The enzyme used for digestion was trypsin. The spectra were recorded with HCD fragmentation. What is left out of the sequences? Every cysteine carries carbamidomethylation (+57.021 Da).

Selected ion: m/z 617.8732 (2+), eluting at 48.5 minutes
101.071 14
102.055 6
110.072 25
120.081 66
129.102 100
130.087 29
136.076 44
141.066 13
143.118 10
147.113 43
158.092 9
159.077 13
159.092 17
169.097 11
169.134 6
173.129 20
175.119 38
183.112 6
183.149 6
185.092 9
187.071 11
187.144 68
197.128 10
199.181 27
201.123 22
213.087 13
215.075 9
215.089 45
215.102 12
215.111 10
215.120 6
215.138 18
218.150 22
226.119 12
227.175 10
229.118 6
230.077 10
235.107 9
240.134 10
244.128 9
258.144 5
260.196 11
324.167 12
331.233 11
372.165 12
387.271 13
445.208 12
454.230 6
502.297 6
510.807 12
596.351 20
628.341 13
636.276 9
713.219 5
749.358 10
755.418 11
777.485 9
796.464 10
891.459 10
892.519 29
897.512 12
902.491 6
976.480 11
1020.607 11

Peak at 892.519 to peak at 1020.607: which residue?
Gap: 128.088 | Match: lysine (K) | Residue mass: 128.095

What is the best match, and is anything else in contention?
TLKDFVTVLAK (firm)

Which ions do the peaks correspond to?
imm F 120.081, y1-H2O 129.102, y1-NH3 130.087, y1 147.113, a2 187.144, b2-H2O 197.128, y2-NH3 201.123, b2 215.138, y2 218.150, y3 331.233, y9-NH3^2 502.297, y9^2 510.807, y7 777.485, y8 892.519, y9 1020.607

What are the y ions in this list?
y1, y2, y3, y7, y8 and y9.

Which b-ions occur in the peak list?
b2.

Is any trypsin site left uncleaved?
After K3; 1 in total.

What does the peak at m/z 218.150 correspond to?
Peak at m/z 218.150, assigned y2: the last 2 residues (AK), charge 1+.